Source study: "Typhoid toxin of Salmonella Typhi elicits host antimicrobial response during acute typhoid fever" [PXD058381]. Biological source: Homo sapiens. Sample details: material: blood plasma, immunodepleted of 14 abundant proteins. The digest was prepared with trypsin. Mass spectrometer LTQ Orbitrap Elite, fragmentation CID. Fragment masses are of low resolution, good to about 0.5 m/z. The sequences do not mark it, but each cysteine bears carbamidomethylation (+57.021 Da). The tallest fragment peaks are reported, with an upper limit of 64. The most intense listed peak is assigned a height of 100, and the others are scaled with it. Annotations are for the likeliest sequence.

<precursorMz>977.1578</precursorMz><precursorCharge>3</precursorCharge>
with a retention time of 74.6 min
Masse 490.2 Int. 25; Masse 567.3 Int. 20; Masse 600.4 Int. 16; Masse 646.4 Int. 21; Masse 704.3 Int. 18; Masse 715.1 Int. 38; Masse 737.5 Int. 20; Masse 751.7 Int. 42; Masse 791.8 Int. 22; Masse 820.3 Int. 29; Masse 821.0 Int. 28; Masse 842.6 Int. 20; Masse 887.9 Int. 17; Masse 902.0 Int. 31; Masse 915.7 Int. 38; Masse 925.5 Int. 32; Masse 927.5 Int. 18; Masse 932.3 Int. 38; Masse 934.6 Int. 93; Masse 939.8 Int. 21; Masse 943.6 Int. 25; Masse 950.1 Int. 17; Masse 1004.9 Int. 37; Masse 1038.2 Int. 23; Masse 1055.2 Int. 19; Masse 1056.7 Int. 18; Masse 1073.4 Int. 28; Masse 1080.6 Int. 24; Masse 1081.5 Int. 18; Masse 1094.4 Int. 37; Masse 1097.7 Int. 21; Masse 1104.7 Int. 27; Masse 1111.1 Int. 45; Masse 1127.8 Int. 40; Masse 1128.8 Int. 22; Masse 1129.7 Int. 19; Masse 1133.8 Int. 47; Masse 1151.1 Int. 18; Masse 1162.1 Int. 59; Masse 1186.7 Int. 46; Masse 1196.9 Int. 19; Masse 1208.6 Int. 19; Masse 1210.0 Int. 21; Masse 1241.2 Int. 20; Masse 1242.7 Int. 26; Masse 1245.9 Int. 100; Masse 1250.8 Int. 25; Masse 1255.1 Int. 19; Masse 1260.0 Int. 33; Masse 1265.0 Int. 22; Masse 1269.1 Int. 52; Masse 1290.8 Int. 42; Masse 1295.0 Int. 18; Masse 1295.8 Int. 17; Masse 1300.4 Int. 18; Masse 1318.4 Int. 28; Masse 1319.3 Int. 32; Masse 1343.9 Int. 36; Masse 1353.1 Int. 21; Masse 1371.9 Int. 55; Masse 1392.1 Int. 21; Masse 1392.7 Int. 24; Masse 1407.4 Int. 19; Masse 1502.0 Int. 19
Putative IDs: unidentified